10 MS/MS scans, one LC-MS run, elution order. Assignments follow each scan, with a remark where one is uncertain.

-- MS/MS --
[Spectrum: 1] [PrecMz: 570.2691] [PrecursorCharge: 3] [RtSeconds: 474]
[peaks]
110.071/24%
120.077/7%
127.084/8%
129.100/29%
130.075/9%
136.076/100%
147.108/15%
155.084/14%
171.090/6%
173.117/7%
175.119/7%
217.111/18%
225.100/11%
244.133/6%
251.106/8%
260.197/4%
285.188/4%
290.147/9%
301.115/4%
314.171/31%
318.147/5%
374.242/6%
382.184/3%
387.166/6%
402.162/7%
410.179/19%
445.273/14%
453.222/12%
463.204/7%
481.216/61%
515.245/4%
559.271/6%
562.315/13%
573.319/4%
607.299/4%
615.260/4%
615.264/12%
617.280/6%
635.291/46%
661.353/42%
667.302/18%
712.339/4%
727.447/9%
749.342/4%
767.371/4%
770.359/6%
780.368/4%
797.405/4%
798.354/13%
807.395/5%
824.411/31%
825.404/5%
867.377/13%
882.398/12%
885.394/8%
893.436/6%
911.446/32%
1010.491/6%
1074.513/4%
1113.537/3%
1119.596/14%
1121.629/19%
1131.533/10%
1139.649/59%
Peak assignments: no ion series assigned
ID: unassigned

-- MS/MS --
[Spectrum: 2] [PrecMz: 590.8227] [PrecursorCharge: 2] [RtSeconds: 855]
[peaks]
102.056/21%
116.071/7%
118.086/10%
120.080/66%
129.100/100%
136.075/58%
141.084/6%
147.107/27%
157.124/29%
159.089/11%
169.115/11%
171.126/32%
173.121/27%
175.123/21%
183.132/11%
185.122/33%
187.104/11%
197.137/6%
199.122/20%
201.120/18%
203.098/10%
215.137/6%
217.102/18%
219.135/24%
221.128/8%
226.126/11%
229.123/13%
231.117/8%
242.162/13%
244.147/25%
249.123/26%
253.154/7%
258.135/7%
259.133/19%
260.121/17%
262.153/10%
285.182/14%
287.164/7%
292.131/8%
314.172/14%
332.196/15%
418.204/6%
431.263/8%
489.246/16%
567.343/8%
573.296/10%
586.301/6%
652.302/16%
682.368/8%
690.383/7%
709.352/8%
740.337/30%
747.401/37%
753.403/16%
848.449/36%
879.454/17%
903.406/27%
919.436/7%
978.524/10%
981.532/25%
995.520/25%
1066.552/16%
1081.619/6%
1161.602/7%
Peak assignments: {"y4": 431.263, "y7 +STA": 690.383, "y8 +G": 747.401, "y10 +FT": 995.520, "y11 +A": 1066.552, "b3 +IAF": 332.196, "b9": 848.449, "Imm-F": 120.080}
ID: IAFTGSTAVGQK at M+1
Estimated confidence: high, 99%

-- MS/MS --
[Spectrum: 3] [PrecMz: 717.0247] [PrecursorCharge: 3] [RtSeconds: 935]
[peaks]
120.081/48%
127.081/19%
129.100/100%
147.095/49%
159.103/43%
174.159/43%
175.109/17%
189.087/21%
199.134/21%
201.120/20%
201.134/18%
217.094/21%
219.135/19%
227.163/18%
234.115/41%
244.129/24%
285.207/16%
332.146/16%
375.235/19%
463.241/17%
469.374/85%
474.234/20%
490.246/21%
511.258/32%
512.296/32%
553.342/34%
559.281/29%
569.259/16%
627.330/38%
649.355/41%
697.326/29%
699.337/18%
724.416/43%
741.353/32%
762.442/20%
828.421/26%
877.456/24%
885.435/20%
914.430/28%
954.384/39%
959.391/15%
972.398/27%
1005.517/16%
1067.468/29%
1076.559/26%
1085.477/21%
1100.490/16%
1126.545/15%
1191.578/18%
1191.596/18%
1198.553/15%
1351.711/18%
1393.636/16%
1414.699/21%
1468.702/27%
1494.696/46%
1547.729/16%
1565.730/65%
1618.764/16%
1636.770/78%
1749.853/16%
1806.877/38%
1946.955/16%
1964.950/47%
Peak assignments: {"y3 +SIR": 375.235, "y4 +H": 512.296, "y5 +H": 649.355, "y6 +I": 762.442, "y7 +D": 877.456, "y8 +Q": 1005.517, "y9 +A": 1076.559, "y10 +D": 1191.578, "y12 +SD": 1393.636, "y12^2": 697.326, "y13 +T": 1494.696, "y14 +A": 1565.730, "y15 +A": 1636.770, "y16 +L": 1749.853, "y17 +G": 1806.877, "y19 +GT": 1964.950, "y14-18": 1547.729, "y15-18": 1618.764, "y19-18": 1946.955, "b13-18": 1126.545, "int AAT": 244.129}
ID: AIGTGLAATSDDAQDIHHSIR
Estimated confidence: high, 99%

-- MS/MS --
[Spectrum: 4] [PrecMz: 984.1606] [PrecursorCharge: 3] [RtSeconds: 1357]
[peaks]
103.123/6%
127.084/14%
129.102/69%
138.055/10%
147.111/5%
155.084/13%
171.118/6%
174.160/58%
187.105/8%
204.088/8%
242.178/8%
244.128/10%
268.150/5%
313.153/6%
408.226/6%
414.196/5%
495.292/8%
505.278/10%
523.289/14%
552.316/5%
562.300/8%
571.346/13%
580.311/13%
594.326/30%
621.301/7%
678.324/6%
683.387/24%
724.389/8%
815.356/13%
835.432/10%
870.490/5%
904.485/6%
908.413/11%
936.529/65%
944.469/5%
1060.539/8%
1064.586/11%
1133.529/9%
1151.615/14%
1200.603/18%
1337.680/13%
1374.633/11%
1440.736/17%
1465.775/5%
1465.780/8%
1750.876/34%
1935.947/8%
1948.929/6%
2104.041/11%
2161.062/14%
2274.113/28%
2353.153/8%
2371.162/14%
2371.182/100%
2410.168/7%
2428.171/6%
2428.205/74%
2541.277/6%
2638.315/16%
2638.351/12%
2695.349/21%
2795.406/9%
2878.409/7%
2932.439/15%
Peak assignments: {"y7": 683.387, "y10 +PGV": 936.529, "y12 +GA": 1064.586, "y13 +S": 1151.615, "y15 +GE": 1337.680, "y16 +K": 1465.775, "y19 +P[Oxidation]GD": 1750.876, "y21 +GQ": 1935.947, "y23 +PA": 2104.041, "y24 +G": 2161.062, "y25 +P[Oxidation]": 2274.113, "y26 +P": 2371.162, "y27 +G": 2428.171, "y28 +I": 2541.277, "y29 +P": 2638.315, "y30 +G": 2695.349, "b2 +GP": 155.084, "b4 +TG": 313.153, "b6 +PI": 523.289, "b7 +G": 580.311, "b14": 1200.603, "y16-18^2": 724.389, "y26-18": 2353.153, "y27-18": 2410.168, "b6-18": 505.278, "b7-18": 562.300, "a6": 495.292, "a7": 552.316, "int P[Oxidation]GDK": 414.196}
ID: GPTGPIGPP[Oxidation]GPAGQP[Oxidation]GDKGESGAPGVP[Oxidation]GIAGPR
Estimated confidence: medium, 65%

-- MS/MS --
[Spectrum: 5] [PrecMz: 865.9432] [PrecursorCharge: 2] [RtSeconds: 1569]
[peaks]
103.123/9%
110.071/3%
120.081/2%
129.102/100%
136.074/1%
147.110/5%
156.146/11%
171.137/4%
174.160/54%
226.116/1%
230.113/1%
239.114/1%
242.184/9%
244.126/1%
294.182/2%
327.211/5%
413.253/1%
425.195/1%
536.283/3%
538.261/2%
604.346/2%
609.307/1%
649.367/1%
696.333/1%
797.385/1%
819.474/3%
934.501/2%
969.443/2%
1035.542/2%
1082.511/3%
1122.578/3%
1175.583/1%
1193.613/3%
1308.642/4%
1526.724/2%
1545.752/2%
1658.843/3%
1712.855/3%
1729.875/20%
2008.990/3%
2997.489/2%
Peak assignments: {"y2 +FK": 294.182, "y4 +NQ": 536.283, "y5 +I": 649.367, "y7 +GL": 819.474, "y8 +N[Deamidated]": 934.501, "y9 +T": 1035.542, "y10 +S": 1122.578, "y11 +A": 1193.613, "y12 +D": 1308.642, "b5": 538.261, "b6 +A": 609.307, "b7 +S": 696.333, "b8 +T": 797.385, "b11 +N[Deamidated]GL": 1082.511, "y1-18": 129.102, "Imm-H": 110.071, "Imm-F": 120.081}
ID: IATHDASTN[Deamidated]GLINQFK
Estimated confidence: fairly high, 90%

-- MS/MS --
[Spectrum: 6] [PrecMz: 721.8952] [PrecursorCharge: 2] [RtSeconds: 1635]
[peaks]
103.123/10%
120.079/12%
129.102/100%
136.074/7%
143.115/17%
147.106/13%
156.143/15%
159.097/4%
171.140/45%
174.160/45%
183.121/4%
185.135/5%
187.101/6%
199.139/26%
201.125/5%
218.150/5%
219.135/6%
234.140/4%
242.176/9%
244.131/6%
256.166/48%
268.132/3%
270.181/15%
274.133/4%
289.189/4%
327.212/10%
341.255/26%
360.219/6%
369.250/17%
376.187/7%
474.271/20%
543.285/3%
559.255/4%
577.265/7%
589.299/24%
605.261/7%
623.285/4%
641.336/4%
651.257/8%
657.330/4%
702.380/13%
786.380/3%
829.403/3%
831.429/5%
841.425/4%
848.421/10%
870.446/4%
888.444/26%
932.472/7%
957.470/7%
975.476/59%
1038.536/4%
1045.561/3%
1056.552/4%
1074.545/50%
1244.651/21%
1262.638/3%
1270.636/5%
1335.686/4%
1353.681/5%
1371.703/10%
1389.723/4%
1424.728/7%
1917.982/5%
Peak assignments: {"y2 +AK": 218.150, "y3 +A": 289.189, "y4 +A": 360.219, "y5 +N": 474.271, "y6 +N[Deamidated]": 589.299, "y7 +L": 702.380, "y8 +E": 831.429, "y9 +G": 888.444, "y10 +S": 975.476, "y11 +V": 1074.545, "y13 +GI": 1244.651, "b3 +VVG": 256.166, "b4 +I": 369.250, "y1-18": 129.102, "y2-17": 201.125, "y9-18": 870.446, "y10-18": 957.470, "a4": 341.255, "int VSG": 244.131, "int VGI": 270.181}
ID: VVGIVSGELN[Deamidated]NAAAK
Estimated confidence: fairly high, 95%

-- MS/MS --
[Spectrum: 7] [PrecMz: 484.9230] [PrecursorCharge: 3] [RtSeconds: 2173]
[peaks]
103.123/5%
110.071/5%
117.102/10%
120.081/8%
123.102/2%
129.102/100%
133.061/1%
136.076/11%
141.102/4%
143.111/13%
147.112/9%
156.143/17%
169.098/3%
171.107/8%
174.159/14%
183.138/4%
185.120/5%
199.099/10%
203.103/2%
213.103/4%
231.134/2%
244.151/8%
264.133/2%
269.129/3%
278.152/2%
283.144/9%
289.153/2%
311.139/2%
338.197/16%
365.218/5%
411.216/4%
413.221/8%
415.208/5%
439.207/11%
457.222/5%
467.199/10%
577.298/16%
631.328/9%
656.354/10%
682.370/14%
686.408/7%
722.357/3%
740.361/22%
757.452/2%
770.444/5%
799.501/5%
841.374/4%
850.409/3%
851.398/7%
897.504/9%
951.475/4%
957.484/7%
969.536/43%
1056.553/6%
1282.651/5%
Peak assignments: {"y1 +K": 147.112, "y2 +M": 278.152, "y3 +H": 415.208, "y5 +LQ": 656.354, "y8 +DSV": 957.484, "y9 +V": 1056.553, "y11 +PE": 1282.651, "y1-18": 129.102, "y7-17^2": 413.221, "Imm-H": 110.071}
ID: VAPEVDSVLQHMK
Estimated confidence: fairly high, 90%

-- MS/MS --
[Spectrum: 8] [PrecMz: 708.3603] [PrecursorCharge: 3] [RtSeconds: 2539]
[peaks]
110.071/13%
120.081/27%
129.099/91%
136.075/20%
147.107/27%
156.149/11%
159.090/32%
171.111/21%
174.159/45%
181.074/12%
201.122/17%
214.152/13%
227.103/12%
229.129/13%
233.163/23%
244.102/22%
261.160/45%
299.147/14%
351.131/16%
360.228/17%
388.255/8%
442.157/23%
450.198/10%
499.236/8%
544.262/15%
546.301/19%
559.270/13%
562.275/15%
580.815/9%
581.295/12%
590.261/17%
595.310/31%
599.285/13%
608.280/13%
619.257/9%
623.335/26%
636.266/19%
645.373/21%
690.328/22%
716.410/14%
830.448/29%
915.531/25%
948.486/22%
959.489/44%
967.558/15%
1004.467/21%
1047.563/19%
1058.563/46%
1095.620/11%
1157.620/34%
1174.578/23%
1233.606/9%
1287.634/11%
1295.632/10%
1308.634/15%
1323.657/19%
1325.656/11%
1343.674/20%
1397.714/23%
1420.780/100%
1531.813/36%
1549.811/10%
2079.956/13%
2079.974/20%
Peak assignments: {"y4": 388.255, "y9": 967.558, "y10 +Q": 1095.620, "y13 +PEV": 1420.780, "y14 +E": 1549.811, "y14-18": 1531.813, "b5-18": 442.157, "Imm-H": 110.071}
ID: ESGADIEPEVQTHLLDAAVK at M+1
Estimated confidence: fairly high, 85%

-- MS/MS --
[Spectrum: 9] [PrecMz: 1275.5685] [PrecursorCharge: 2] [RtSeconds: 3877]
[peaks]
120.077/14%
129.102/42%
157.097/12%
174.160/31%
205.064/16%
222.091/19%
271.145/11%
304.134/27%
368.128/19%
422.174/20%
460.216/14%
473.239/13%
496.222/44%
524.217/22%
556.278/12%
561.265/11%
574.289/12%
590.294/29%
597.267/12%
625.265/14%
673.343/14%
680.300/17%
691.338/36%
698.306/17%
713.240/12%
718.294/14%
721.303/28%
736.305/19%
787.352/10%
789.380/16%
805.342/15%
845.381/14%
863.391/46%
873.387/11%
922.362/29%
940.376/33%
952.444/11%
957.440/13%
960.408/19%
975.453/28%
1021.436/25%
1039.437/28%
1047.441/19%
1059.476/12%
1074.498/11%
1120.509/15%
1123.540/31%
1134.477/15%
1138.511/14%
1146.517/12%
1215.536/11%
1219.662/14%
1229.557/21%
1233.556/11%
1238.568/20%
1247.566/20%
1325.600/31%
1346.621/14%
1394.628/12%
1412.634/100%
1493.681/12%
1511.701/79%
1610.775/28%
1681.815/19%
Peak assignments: {"y5": 590.294, "y6 +T": 691.338, "y8 +GD": 863.391, "y10 +FL": 1123.540, "y11 +D": 1238.568, "y12 +S": 1325.600, "y13 +S": 1412.634, "y14 +V": 1511.701, "y15 +V": 1610.775, "y16 +A": 1681.815, "b2 +GV": 157.097, "b3 +M[Oxidation]": 304.134, "b5 +GY": 524.217, "b6 +T": 625.265, "b9 +EDA": 940.376, "b10 +V": 1039.437, "b11 +V": 1138.511, "y8-18": 845.381, "y13-18": 1394.628, "y14-18": 1493.681, "b5-64": 460.216, "b6-64": 561.265, "b7-18": 736.305, "b8-64": 805.342, "b9-18": 922.362, "b10-18": 1021.436, "b11-18": 1120.509, "a2": 129.102, "a5": 496.222, "a6": 597.267, "int M[Oxidation]G": 205.064, "int M[Oxidation]GY": 368.128}
ID: GVM[Oxidation]GYTEDAVVSSDFLGDTHSSIF
Estimated confidence: high, 99%

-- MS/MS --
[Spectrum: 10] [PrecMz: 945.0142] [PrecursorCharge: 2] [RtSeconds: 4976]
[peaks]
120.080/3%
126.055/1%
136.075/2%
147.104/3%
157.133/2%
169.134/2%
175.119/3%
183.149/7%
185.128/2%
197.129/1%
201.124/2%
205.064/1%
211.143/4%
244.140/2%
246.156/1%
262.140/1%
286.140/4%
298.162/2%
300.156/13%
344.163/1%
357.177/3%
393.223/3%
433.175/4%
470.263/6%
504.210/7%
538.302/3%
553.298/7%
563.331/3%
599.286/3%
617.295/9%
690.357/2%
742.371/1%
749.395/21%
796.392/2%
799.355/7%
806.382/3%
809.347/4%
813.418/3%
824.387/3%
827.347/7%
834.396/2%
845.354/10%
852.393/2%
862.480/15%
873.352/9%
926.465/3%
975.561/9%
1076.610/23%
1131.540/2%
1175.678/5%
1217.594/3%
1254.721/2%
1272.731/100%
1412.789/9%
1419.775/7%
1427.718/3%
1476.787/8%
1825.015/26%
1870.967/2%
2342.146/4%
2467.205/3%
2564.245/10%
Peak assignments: {"y1 +R": 175.119, "y2 +A": 246.156, "y3 +F": 393.223, "y5 +AV": 563.331, "y7 +GE": 749.395, "y8 +I": 862.480, "y9 +L": 975.561, "y10 +T": 1076.610, "y11 +V": 1175.678, "y12 +P": 1272.731, "y13 +M[Oxidation]": 1419.775, "y14 +G": 1476.787, "b2 +AL": 185.128, "b3 +D": 300.156, "b5 +LG": 470.263, "b6 +M[Oxidation]": 617.295, "b8 +PV": 813.418, "y12-18": 1254.721, "y14-64": 1412.789, "b6-64": 553.298, "b6-18": 599.286, "a2": 157.133, "int PV-28": 169.134, "int PV": 197.129, "int VT": 201.124, "int GM[Oxidation]": 205.064, "int DLG": 286.140, "int M[Oxidation]PV": 344.163, "int GEAV": 357.177, "int DLGM[Oxidation]": 433.175, "Imm-F": 120.080}
ID: ALDLGM[Oxidation]PVTLIGEAVFAR
Estimated confidence: high, 99%

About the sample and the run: Protein cleavage by trypsin.